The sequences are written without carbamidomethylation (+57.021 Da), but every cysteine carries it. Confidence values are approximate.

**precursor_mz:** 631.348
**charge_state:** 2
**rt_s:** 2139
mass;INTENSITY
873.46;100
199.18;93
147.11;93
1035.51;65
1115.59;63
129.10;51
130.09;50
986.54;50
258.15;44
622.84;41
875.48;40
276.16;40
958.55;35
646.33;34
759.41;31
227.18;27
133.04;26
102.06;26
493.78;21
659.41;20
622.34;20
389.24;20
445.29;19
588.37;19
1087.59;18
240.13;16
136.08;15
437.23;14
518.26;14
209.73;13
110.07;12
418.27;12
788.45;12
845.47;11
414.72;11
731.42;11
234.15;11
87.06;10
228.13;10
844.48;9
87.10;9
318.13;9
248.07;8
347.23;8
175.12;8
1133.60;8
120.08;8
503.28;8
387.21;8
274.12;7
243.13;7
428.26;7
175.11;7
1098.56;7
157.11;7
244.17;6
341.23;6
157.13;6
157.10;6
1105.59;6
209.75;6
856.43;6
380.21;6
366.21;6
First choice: RLASW(+31.99)LNLEK (0.90)
Formula: C56H92N16O17
Share of listed intensity explained: 60%
Cleavages seen: 8 of 9
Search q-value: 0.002
Species: Cupriavidus necator
Observed mass: 1260.681 Da
Order taken from the database: L2-A3
Fragment assignments: immonium N at 87.06, immonium E at 102.06, y1-H2O at 129.10, y1-NH3 at 130.09, y1 at 147.11, int(LN) at 228.13, int(LE) at 243.13, y2-H2O at 258.15, y2 at 276.16, b3 at 341.23, b6++ at 380.21, y3 at 389.24, b4 at 428.26, b7++ at 437.23, b8++ at 493.78, y4 at 503.28, p-H2O++ at 622.34, p-NH3++ at 622.84, b5 at 646.33, a6 at 731.42, b6 at 759.41, b7-NH3 at 856.43, b7 at 873.46, a8 at 958.55, b8 at 986.54, a9 at 1087.59, b9-NH3 at 1098.56, y9 at 1105.59, b9 at 1115.59

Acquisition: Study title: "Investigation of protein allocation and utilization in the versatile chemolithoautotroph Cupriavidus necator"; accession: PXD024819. Sampled organism(s): Cupriavidus necator H16. Recorded for this sample: strain: H16 (DSM 428); genome: GCA_000009285.2; material: whole cells; setting: chemostat steady state; medium: minimal medium, ammonium limitation (fructose carbon source); dilution rate: 0.25 per hour. Protein digestion was performed with trypsin. Measured on Q Exactive HF (HCD).